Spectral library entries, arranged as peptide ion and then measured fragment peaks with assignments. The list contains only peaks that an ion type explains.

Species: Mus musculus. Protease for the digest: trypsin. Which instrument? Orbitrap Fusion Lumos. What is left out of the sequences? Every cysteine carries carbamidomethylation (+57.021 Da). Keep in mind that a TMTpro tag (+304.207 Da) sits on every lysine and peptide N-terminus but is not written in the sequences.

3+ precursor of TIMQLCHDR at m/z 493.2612
101.0717 30 immonium Q
104.0532 55 immonium M
110.0718 100 immonium H
158.0937 7 y1-17
175.1199 51 y1
214.1084 10 y3^2
298.1017 7 int CH
305.2150 23 whole tag
378.2693 12 a1
406.2651 77 b1
427.2086 17 y3
491.3552 11 a2
501.3412 15 b2-18
519.3483 71 b2
570.2134 8 y4-17
587.2373 40 y4
650.3934 27 b3
683.2976 12 y5-17
700.3267 33 y5
778.4478 11 b4
811.3640 21 y6-17
828.3877 22 y6
959.4315 7 y7
Estimated confidence: near certain

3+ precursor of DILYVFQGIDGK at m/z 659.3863
101.0712 9 immonium Q
120.0813 75 immonium F
136.0761 59 immonium Y
186.0880 6 int QG
219.1506 4 int VF-28
247.1455 3 int VF
276.1359 14 int FQ
305.2153 7 whole tag
333.1575 7 int FQG
420.2429 27 b1
451.3206 10 y1
505.3309 5 a2
508.3434 40 y2
533.3279 37 b2
605.3598 4 y3-18
618.4162 8 a3
623.3709 43 y3
646.4119 100 b3
736.4521 6 y4
781.4807 14 a4
793.4758 20 y5
809.4760 87 b4
880.5451 5 a5
904.5115 4 y6-17
908.5429 33 b5
1055.6094 3 b6
Estimated confidence: near certain

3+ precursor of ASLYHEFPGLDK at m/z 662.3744
102.0557 4 immonium E
110.0717 100 immonium H
120.0814 9 immonium F
136.0760 23 immonium Y
155.0826 5 int PG
267.1106 6 int HE
305.2164 10 whole tag
417.2596 4 y5^2
438.7502 16 b5^2
451.3219 28 y1
463.2843 16 b2
503.2697 17 b6^2
548.3741 9 a3
566.3507 8 y2
576.3717 33 b3
711.4370 7 a4
736.4574 6 y4
739.4349 61 b4
833.5114 18 y5
1005.5493 5 b6
Estimated confidence: near certain

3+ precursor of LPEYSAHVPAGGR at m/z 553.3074
110.0718 100 immonium H
136.0765 23 immonium Y
141.1027 5 int PA-28
158.0928 4 y1-17
169.0976 4 int PA
175.1205 9 y1
209.1046 5 int AH
209.1402 8 int HV-28
237.1359 5 int HV
272.1384 4 y3-17
283.1428 3 int PAGG
305.2157 7 whole tag
360.2017 3 y4
390.3055 8 a1
418.3006 45 b1
440.2271 9 y5-17
457.2538 62 y5
556.3224 14 y6
616.4033 4 a3
644.3969 24 b3
693.3815 8 y7
764.4267 3 y8
807.4658 6 b4
851.4574 4 y9
876.4853 6 b5-18
894.4951 9 b5
947.5118 4 b6-18
965.5326 10 b6
1240.6045 3 y12
Estimated confidence: near certain

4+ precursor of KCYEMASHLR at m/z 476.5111
102.0554 22 immonium E
104.0534 35 immonium M
110.0717 78 immonium H
136.0763 100 immonium Y
175.1198 42 y1
213.1359 15 y3^2
225.0996 18 int SH
288.2050 26 y2
305.2162 25 whole tag
369.2636 91 b1^2
408.2384 12 y3-17
425.2628 18 y3
449.2795 98 b2^2
512.2953 50 y4
530.8109 31 b3^2
583.3285 57 y5
595.3332 53 b4^2
714.3735 38 y6
843.4266 14 y7
Estimated confidence: near certain

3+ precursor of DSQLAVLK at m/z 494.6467
305.2168 10 whole tag
420.2462 17 b1
451.3223 42 y1
507.2757 13 b2
564.4067 40 y2
607.3344 12 a3
635.3341 100 b3
663.4708 14 y3
720.4283 10 a4
748.4216 23 b4
819.4574 21 b5
Estimated confidence: near certain